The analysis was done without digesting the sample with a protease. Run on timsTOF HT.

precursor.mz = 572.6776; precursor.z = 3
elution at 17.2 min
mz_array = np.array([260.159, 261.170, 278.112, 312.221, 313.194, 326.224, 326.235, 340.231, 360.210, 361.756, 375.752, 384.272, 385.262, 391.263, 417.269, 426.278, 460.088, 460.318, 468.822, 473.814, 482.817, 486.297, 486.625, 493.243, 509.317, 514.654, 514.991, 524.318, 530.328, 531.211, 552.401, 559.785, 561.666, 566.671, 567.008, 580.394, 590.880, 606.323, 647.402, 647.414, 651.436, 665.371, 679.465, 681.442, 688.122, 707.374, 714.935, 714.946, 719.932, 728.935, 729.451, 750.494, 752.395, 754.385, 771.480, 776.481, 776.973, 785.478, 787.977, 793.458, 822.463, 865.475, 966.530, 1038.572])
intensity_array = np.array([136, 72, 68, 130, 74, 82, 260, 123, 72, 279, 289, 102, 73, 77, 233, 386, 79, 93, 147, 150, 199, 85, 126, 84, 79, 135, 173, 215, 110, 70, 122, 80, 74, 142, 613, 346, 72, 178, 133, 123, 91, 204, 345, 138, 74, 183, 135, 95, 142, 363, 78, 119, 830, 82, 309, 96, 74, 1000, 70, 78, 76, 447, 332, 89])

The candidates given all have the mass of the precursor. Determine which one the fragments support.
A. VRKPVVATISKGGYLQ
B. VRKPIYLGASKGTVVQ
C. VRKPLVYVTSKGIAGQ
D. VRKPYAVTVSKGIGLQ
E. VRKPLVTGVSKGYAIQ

Select A (VRKPVVATISKGGYLQ). Matches among the b and y ions: 16 for A, 2 for B, 2 for C, 4 for D and 6 for E.

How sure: firm, 99%
Peak annotations: 260.159 y2; 278.112 int. GGY; 340.231 b6^2; 375.752 b7^2; 384.272 b3; 417.269 b8-H2O^2; 426.278 b8^2; 473.814 b9-H2O^2; 482.817 b9^2; 552.401 a5; 566.671 prec-H2O^3; 567.008 prec-NH3^3; 580.394 b5; 647.402 b13^2; 665.371 y6; 679.465 b6; 719.932 b14-H2O^2; 728.935 b14^2; 750.494 b7; 752.395 y7; 776.481 b15-H2O^2; 776.973 b15-NH3^2; 785.478 b15^2; 865.475 y8; 966.530 y9